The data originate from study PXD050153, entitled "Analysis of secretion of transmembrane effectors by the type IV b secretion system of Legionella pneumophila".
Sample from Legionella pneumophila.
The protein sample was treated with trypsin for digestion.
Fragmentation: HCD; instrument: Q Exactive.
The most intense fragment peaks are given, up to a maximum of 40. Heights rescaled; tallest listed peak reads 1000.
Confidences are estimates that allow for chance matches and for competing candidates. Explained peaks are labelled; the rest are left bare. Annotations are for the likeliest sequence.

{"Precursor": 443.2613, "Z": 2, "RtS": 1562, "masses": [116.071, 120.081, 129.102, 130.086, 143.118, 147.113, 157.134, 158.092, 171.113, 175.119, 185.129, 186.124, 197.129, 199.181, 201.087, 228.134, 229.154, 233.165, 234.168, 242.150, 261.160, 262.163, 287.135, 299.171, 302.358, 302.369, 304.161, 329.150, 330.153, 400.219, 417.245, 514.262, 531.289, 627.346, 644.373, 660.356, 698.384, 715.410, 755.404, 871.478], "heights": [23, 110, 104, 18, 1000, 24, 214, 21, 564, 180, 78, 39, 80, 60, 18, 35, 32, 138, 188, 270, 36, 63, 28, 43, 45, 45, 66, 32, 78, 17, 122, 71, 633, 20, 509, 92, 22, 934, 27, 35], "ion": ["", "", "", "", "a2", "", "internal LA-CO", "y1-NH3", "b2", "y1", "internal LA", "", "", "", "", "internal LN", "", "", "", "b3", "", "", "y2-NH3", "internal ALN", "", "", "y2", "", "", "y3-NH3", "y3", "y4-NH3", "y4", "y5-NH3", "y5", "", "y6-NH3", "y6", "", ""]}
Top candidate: GLALNLER [99%]
PTMs: none
Formula: C38H68N12O12
Monoisotopic mass: 884.5080 Da
Precursor error: +0.1 ppm
Bond coverage: 6 of 7
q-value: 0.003
Protein's organism: Legionella pneumophila
Precursor neutral mass: 884.508 Da
Peptide ends: one end was not made by the enzyme